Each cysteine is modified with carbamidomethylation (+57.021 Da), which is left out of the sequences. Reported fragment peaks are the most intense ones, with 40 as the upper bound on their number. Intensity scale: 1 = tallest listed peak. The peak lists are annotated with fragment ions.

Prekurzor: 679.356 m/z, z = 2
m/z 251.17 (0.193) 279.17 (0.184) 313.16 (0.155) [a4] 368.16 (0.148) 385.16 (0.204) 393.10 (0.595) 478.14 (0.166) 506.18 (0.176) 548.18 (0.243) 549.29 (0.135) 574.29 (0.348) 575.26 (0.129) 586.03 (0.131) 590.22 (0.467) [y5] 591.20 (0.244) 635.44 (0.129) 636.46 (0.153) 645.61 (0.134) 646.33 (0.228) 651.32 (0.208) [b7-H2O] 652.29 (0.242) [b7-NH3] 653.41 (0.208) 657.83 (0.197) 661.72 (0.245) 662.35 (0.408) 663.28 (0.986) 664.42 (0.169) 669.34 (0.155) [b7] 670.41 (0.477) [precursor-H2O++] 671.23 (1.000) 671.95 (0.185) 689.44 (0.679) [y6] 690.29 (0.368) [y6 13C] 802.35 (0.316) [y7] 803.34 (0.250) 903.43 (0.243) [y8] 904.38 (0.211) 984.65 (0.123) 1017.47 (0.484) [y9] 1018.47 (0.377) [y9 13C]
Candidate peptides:
- IGAVNTIVNEN[+0.9840]GR | tentative
- IGAVNTIVN[+0.9840]ENGR | speculative
Too few site-determining ions to place the modification firmly.

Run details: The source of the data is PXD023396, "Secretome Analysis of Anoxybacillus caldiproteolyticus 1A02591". Sample organism: Thermaerobacillus caldiproteolyticus. Sample details: strain: 1A02591; material: culture supernatant (secretome); medium: casein medium (0.3% casein, 0.2% yeast extract, artificial seawater, pH 7.5); time: 12 h growth at 55°C; extract: TCA/acetone precipitated proteins, trypsin digest; genome: JAEILW000000000. Proteolysis was carried out with trypsin. Acquisition: CID on LTQ Orbitrap Elite. Low-resolution MS/MS; allow 0.5 m/z on fragment masses.